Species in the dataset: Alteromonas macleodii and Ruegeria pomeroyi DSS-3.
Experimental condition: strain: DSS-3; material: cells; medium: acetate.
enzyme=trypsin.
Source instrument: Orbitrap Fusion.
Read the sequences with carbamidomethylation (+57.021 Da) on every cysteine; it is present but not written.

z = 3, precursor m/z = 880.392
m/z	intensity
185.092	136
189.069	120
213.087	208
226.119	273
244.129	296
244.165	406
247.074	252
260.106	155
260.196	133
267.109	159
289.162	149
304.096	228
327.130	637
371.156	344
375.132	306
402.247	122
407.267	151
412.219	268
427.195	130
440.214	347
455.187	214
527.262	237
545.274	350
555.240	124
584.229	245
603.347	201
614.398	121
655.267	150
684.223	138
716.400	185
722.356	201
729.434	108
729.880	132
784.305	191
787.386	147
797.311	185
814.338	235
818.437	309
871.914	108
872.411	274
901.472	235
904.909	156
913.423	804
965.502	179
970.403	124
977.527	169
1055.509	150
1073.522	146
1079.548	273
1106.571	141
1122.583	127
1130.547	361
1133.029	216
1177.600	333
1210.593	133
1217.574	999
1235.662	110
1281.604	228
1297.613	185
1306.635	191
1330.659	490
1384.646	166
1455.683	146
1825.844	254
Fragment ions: 244.165 (y2 +PK); 603.347 (y6); 818.437 (y8 +SQ); 965.502 (y9 +F); 1079.548 (y10 +N); 1210.593 (y11 +M); 1297.613 (y12 +S); 1384.646 (y13 +S); 1455.683 (y14 +A); 1825.844 (y18); 913.423 (y18^2); 1133.029 (y22^2); 260.106 (b3 +AGM); 375.132 (b4 +D); 814.338 (b8); 904.909 (y18-NH3^2); 684.223 (b7-NH3); 797.311 (b8-NH3); 304.096 (int. GMD); 327.130 (int. PDN); 371.156 (int. PSAD); 412.219 (int. NLPS); 440.214 (int. PDNL)
Peptide candidates:
1) AGMDPDNLPSADASSMNFSQGSSKPK, 0.90
Modified residues: none; Molecular formula: C108H171N31O42S2; Calculated mass: 2638.1639 Da; Cleavages seen: 12 of 25; Protein's organism: Ruegeria pomeroyi; Measured neutral mass: 2638.154 Da; Order not shown by the fragments: A1-M3, P5-L8, P9-D12, S19-Q20, G21-K24, P25-K26